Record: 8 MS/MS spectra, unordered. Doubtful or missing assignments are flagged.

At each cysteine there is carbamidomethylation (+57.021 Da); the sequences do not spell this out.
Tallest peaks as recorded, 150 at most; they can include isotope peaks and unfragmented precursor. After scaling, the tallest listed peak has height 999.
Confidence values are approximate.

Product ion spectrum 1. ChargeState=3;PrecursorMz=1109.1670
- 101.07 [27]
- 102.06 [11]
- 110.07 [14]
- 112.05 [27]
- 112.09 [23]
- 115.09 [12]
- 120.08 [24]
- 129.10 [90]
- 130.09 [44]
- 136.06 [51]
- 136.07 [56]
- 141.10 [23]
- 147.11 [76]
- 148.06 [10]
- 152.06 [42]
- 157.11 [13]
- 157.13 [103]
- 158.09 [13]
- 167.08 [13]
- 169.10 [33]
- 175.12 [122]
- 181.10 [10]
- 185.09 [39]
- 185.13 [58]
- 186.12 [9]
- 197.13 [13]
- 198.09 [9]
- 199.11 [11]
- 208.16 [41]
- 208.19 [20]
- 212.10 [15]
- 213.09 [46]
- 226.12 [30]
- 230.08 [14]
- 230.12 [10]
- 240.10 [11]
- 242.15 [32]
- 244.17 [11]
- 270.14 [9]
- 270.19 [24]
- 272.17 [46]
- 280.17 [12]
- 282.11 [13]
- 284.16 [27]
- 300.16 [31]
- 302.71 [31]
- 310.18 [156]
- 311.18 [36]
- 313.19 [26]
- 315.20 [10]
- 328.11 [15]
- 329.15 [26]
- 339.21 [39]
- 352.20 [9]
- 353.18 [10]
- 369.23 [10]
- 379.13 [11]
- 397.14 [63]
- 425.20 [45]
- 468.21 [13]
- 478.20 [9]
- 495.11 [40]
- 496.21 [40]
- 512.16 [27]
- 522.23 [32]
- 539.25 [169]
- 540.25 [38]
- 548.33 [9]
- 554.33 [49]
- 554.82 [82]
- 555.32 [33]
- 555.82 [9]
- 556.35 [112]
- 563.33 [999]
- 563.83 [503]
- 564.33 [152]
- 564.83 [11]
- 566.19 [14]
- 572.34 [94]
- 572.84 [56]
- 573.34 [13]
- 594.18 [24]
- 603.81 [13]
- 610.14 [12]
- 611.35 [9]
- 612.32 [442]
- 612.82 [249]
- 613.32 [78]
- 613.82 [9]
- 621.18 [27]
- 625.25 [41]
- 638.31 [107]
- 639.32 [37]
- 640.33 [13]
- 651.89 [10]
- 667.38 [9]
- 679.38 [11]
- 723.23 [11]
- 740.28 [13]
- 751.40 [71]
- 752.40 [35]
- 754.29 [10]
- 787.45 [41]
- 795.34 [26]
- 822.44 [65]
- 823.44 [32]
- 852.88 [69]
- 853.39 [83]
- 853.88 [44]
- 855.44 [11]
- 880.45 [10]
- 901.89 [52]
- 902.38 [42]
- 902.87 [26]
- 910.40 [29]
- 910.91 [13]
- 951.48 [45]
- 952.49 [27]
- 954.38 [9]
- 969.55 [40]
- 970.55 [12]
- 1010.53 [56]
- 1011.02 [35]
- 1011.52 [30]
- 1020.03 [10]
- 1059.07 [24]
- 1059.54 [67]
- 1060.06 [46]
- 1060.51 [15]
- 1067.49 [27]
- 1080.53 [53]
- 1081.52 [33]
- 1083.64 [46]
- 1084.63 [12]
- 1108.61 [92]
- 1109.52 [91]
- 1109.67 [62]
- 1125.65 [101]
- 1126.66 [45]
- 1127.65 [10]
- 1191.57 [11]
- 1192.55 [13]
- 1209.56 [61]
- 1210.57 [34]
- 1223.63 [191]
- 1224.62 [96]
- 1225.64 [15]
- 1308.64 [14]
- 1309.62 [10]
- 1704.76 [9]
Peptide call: not identified

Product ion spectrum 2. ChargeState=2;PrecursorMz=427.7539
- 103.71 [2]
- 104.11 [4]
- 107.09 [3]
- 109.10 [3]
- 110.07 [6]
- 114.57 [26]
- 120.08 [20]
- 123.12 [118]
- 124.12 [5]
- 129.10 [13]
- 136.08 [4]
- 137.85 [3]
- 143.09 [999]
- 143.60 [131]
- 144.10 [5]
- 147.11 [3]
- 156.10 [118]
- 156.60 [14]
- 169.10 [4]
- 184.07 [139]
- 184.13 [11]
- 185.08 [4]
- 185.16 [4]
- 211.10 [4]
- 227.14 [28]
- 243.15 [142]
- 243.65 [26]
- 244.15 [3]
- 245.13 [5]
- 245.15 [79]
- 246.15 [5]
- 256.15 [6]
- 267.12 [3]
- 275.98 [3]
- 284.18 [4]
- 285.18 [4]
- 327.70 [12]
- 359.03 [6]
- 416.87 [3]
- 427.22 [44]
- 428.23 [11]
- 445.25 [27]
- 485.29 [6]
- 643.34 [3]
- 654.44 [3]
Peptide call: no peptide assigned

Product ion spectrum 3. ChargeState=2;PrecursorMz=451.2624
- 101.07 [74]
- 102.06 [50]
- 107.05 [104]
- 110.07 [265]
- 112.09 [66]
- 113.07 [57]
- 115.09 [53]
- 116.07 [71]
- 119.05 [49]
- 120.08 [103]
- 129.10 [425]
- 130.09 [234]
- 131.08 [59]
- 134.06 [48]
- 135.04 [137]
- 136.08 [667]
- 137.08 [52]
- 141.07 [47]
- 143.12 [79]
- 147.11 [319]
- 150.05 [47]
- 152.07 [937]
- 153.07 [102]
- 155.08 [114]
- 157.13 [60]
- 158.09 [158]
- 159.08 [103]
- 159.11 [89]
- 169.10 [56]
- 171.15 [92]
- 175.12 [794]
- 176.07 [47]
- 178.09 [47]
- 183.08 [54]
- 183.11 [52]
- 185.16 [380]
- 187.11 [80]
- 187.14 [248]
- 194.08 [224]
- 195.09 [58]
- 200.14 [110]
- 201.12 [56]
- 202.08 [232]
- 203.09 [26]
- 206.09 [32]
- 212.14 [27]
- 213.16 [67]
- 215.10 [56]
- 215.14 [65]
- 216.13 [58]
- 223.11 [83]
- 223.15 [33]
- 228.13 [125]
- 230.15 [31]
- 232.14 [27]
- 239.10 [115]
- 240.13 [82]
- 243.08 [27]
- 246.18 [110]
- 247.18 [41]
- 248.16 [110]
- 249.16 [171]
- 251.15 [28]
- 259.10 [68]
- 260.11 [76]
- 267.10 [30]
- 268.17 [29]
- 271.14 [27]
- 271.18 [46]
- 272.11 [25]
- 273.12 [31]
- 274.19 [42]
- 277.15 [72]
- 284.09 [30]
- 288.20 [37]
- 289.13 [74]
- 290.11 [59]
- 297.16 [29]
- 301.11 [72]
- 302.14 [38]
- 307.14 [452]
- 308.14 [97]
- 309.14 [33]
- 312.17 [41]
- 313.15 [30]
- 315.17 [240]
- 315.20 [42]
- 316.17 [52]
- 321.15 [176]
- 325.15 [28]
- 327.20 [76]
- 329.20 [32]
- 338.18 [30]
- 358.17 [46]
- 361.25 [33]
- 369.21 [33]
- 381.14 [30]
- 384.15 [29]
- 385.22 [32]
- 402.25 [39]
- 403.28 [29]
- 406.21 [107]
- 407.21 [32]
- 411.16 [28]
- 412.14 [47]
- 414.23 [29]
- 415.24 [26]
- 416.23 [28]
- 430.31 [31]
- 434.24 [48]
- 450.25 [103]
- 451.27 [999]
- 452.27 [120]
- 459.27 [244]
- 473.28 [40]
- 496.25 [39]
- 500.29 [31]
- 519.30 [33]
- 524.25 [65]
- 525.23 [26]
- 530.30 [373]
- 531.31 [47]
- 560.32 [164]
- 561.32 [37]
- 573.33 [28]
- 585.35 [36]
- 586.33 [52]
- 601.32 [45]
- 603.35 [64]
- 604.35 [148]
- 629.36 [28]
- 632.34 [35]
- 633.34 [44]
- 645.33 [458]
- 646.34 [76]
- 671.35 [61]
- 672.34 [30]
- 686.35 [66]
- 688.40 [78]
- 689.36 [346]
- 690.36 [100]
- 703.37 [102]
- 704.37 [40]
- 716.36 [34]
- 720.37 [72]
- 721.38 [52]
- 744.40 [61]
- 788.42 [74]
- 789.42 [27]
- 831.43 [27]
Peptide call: LVESGQLR
Confidence in the match: good, 90%
Other contenders: -
Elemental formula: C38H68N12O13; Precursor error: +8.2 ppm; Backbone bonds with an ion: 6 of 7
Annotated peaks: 101.07: imm(Q) | 102.06: imm(E) | 112.09: imm(R-NH3) | 158.09: y1-NH3 | 175.12: y1 | 185.16: a2 | 213.16: b2 | 271.18: y2-NH3 | 288.20: y2 | 473.28: y4 | 560.32: y5 | 561.32: y5 isotope | 671.35: y6-H2O | 672.34: y6-H2O isotope | 689.36: y6 | 690.36: y6 isotope | 788.42: y7 | 789.42: y7 isotope

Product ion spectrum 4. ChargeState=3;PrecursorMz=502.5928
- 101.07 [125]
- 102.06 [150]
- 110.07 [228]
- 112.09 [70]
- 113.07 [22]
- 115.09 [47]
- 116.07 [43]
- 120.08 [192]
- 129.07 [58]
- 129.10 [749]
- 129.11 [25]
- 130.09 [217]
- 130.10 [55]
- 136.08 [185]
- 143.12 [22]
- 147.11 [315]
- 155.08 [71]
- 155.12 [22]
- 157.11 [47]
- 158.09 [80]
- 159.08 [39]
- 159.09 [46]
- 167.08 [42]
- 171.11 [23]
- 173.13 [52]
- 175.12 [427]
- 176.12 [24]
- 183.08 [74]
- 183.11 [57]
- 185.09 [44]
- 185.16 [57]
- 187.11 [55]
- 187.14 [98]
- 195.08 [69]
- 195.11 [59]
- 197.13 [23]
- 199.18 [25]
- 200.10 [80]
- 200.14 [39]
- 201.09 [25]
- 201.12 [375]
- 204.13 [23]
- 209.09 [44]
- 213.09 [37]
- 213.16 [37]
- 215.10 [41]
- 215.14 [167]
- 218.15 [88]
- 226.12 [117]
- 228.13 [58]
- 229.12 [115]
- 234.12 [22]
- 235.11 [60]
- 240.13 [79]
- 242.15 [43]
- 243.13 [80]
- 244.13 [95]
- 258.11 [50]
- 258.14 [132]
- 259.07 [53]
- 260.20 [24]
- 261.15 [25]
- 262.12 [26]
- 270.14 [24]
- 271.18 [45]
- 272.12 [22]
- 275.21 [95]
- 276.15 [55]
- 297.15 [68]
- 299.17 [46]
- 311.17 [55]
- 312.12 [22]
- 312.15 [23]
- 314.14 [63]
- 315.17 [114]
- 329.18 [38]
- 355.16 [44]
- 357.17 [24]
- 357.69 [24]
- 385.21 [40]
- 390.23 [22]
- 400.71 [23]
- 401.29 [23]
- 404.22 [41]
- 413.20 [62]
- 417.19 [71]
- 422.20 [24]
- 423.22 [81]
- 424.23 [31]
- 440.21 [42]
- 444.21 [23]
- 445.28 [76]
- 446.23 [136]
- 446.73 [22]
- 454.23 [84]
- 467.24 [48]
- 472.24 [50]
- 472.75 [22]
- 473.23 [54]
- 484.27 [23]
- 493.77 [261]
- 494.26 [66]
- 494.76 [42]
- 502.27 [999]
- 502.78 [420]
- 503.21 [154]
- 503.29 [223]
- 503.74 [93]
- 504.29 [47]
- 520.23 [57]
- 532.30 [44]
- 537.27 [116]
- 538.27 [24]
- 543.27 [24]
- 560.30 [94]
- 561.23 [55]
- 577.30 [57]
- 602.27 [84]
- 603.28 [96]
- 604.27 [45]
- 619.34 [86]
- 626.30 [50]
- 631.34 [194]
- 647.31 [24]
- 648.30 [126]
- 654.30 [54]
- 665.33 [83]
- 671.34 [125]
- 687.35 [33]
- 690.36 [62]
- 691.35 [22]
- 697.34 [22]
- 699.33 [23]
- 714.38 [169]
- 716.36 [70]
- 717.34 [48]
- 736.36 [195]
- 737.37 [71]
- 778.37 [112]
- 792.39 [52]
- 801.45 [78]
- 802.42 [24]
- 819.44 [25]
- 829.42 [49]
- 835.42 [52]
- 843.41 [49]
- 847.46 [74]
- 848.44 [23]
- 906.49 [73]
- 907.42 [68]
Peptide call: VDKEAQVAQNFEK
Confidence in the match: firm, 99%
Other contenders: -
Elemental formula: C65H104N18O23; Precursor error: +2.9 ppm; Backbone bonds with an ion: 10 of 12
Annotated peaks: 101.07: imm(Q) | 102.06: imm(E) | 120.08: imm(F) | 129.10: y1-H2O | 130.09: y1-NH3 | 130.10: y1-H2O isotope | 147.11: y1 | 187.11: a2 | 215.10: b2 | 258.14: y2-H2O | 276.15: y2 | 311.17: int KEA-H2O | 329.18: int KEA | 423.22: y3 | 424.23: y3 isotope | 444.21: int DKEA | 454.23: b4-H2O | 472.24: b4 | 473.23: y8-H2O²⁺ | 520.23: y4-NH3 | 537.27: y4 | 543.27: b5 | 647.31: y5-H2O | 648.30: y5-NH3 | 654.30: b6-NH3 | 665.33: y5 | 671.34: b6 | 736.36: y6 | 737.37: y6 isotope | 835.42: y7

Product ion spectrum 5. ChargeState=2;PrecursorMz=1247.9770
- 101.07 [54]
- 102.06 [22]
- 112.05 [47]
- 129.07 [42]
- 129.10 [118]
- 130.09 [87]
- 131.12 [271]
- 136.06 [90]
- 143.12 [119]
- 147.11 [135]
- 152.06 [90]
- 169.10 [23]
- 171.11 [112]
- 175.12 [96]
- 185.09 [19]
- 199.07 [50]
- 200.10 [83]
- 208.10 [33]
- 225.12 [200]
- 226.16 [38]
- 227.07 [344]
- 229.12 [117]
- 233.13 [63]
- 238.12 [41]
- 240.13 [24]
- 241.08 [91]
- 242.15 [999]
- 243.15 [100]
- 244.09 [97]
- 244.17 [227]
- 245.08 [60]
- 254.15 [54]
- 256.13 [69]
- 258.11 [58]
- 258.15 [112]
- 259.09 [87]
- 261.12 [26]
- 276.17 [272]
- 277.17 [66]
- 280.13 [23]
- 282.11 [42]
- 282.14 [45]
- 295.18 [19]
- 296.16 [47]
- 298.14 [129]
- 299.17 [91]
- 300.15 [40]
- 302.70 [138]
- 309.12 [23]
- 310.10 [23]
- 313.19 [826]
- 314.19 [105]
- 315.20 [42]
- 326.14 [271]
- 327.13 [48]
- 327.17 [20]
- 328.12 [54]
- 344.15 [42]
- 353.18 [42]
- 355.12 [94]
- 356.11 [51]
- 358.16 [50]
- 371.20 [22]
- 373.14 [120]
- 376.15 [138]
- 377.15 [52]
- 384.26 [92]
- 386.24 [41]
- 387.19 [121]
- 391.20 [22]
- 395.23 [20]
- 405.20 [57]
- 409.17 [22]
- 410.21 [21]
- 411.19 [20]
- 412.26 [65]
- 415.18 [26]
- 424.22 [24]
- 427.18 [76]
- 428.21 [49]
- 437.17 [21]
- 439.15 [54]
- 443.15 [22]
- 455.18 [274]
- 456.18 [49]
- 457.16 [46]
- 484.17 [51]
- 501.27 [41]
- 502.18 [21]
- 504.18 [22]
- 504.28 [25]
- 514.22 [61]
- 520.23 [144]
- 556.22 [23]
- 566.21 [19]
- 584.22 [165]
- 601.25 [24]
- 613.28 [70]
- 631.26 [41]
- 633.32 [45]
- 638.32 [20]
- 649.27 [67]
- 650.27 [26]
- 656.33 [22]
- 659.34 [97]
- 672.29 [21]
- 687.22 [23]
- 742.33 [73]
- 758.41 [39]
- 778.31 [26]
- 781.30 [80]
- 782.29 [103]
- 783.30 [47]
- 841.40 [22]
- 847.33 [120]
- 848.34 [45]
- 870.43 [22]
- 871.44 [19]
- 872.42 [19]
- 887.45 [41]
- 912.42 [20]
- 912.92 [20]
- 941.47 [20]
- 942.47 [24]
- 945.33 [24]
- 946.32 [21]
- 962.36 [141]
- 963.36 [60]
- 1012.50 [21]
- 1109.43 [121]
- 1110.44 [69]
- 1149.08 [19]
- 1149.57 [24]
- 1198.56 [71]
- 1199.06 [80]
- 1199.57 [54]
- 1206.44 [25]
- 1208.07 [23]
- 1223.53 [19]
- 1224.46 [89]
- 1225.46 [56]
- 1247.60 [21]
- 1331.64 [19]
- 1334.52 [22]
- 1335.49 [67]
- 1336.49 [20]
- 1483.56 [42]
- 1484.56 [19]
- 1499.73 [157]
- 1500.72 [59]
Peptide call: none found

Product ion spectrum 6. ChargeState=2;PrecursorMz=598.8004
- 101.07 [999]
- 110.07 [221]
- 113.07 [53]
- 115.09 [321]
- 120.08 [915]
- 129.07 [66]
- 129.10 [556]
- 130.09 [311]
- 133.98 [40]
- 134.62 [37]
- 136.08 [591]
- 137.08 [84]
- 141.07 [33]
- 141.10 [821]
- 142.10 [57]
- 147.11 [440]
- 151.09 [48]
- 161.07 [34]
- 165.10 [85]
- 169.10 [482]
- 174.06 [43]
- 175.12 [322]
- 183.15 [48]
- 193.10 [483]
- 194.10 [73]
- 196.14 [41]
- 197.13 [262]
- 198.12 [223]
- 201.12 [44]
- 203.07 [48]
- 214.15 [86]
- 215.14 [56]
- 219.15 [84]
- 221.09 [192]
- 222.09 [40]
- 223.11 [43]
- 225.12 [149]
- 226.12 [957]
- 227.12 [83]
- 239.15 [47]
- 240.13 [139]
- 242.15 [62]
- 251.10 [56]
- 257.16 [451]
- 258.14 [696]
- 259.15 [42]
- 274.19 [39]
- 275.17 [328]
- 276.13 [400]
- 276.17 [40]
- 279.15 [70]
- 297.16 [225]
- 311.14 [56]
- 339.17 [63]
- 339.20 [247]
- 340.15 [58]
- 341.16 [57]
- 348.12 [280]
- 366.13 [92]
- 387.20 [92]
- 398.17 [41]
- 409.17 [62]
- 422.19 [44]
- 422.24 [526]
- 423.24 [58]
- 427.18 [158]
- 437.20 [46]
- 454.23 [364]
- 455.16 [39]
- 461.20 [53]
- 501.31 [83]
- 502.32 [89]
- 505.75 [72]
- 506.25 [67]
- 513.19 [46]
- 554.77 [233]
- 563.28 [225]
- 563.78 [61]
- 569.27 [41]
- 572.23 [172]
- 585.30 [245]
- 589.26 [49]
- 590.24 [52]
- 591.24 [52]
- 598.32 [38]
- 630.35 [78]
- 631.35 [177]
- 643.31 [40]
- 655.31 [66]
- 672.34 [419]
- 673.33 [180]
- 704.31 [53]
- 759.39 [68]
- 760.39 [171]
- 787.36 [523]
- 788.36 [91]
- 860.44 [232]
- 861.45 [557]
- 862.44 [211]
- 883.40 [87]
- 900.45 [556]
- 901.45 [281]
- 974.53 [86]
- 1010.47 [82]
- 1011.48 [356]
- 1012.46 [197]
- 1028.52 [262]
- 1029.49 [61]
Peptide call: none found

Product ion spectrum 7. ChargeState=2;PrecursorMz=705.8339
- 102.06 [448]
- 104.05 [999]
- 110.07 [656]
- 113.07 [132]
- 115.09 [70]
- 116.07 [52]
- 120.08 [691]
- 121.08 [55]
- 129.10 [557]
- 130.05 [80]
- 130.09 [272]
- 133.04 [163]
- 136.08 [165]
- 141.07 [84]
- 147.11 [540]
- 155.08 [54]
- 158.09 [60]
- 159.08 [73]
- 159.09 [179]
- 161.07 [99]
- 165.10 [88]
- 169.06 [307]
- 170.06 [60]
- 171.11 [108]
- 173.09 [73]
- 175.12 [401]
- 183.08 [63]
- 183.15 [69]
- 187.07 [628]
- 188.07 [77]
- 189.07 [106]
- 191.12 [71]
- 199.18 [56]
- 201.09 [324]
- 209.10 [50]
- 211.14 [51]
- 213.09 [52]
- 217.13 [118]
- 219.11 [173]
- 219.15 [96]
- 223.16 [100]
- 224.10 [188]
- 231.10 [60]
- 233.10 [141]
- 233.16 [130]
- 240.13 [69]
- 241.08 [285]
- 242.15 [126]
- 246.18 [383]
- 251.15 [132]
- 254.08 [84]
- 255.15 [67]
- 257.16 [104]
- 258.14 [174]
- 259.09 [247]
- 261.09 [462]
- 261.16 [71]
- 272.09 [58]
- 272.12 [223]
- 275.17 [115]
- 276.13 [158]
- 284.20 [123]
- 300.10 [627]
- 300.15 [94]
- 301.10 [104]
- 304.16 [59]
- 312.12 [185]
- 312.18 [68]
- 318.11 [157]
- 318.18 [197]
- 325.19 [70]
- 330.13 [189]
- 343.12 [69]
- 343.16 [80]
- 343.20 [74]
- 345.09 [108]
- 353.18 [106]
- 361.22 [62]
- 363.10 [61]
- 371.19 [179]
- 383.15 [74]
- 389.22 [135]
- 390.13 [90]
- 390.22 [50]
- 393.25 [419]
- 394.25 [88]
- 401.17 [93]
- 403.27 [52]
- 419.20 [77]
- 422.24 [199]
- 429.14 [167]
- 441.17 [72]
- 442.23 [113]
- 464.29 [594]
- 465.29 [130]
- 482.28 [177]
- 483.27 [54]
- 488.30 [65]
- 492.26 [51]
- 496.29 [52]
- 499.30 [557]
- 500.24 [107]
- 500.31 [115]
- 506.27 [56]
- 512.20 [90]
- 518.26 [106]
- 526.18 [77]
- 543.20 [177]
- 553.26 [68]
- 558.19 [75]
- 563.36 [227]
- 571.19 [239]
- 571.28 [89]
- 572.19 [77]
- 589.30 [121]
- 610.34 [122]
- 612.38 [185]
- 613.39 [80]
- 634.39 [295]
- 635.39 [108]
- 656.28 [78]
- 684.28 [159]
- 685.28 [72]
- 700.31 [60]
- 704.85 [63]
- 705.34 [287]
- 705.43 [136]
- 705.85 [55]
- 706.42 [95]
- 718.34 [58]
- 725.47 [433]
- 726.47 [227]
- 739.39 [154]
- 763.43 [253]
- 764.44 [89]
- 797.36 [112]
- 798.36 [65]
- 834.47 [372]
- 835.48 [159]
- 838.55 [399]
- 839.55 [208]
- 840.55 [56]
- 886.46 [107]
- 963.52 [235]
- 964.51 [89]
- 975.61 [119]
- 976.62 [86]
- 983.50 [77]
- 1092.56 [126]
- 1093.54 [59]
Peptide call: unknown

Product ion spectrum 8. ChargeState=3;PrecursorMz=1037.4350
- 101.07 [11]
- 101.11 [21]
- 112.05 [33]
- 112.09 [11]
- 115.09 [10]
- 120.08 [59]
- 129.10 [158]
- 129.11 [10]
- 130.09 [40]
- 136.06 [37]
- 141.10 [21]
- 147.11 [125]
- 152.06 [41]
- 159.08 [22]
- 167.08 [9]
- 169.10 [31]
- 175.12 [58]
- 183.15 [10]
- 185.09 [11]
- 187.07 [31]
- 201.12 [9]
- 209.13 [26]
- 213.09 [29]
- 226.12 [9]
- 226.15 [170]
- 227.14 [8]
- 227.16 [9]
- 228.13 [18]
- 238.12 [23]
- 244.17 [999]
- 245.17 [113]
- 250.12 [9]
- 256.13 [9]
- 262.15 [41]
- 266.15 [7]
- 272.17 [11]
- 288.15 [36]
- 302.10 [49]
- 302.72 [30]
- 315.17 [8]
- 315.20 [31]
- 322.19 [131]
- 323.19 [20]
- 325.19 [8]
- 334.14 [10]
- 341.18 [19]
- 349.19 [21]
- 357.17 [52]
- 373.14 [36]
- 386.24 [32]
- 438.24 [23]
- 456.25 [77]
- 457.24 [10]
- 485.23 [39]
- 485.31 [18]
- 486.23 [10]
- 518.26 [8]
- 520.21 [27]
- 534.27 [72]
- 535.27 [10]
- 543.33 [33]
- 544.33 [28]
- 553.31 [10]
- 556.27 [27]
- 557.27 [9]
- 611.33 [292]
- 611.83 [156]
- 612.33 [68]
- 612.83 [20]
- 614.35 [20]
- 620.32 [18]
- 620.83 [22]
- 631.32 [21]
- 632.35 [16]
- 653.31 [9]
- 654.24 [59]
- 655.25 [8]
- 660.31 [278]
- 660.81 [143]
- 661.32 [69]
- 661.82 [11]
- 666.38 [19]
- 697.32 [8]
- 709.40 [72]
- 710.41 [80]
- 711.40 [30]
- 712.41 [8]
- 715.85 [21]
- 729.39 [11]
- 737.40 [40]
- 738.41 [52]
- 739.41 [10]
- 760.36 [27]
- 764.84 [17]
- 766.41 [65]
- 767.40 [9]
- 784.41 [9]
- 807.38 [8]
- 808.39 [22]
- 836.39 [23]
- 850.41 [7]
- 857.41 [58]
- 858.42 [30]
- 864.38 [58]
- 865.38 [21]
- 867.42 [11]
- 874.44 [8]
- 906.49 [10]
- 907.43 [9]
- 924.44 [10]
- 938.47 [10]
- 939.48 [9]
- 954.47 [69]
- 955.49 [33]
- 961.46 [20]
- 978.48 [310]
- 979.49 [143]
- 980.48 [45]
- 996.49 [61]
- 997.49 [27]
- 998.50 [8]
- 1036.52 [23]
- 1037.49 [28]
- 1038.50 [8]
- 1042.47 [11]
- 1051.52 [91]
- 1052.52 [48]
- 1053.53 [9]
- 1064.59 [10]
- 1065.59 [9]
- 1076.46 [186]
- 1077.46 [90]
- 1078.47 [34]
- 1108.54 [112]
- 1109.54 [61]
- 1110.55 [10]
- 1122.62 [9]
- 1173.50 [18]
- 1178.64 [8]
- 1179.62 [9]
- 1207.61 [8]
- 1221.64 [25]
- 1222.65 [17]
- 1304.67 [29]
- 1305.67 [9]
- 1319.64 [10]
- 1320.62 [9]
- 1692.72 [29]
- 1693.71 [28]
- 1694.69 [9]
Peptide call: no peptide assigned

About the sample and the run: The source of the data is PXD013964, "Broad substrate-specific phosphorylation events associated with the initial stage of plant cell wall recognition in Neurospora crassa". The sample comes from Neurospora crassa. The proteins underwent trypsin digestion. The measurements were made on Q Exactive.